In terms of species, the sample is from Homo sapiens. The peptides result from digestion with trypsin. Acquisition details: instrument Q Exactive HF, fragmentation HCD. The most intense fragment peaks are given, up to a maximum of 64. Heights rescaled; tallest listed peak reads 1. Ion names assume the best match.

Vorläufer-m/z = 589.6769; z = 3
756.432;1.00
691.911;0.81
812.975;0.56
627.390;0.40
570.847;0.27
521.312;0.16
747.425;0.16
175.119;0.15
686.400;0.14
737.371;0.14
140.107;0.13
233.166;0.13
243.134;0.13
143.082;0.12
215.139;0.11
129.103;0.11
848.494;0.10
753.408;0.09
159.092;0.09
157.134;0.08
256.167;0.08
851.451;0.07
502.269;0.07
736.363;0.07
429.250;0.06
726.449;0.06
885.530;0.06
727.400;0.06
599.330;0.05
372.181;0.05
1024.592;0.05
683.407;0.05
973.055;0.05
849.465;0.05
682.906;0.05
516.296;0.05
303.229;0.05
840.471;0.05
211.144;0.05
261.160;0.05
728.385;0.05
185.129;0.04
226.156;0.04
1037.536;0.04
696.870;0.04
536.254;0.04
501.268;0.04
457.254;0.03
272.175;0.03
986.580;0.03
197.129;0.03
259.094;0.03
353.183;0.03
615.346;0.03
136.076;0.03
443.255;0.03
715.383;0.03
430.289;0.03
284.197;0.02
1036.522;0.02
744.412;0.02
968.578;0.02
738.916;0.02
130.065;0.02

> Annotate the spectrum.
143.082	b_2
157.134	int. AL-CO
175.119	y_1
185.129	int. AL
215.139	int. LE-CO
243.134	int. LE
256.167	b_3
259.094	int. EE
284.197	int. VK(prop)
429.250	y_7(2+)
430.289	y_3
521.312	y_8(2+)
570.847	y_9(2+)
599.330	y_5-NH3
627.390	y_10(2+)
682.906	y_11-H2O(2+)
683.407	y_11-H2O(2+)+i
691.911	y_11(2+)
744.412	y_6
747.425	b_13(2+)
756.432	y_12(2+)
812.975	y_13(2+)
840.471	y_7-NH3
848.494	y_14(2+)
1024.592	y_8-NH3

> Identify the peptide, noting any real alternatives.
AALEELVK(prop)LQGERVR
Posterior probability: 0.90
Could also be: none found